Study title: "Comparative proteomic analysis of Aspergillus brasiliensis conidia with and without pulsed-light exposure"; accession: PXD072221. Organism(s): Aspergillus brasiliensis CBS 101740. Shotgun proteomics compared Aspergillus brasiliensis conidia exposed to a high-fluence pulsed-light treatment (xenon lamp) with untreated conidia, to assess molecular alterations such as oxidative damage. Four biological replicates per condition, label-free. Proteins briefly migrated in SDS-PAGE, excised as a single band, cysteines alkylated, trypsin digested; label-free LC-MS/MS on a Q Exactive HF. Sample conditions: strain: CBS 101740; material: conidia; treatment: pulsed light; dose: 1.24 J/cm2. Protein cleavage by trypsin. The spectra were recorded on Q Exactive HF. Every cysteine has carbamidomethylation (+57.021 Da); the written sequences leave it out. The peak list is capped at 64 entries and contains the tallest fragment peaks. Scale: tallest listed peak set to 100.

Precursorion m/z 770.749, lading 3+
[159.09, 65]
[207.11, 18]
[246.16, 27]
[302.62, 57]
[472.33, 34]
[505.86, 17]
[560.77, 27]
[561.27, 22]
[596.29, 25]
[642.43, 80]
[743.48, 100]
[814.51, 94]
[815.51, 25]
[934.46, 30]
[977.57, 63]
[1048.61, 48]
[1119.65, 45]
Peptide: YGITNGLTNWAAAYATGLLLAR - highly likely, 90%
PTMs: none; Calculated monoisotopic mass: 2309.2168 Da; Matched intensity: 75%; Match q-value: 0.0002; Source protein: Large ribosomal subunit protein uL18 C-terminal eukaryotes domain-containing protein (ASPBRDRAFT_205847, A0A1L9UQ42)
Matched peaks:
imm W: 159.09
y_2: 246.16
y_4: 472.33
y_6: 642.43
y_7: 743.48
y_8: 814.51
b_9: 934.46
y_9: 977.57
y_10: 1048.61
y_11: 1119.65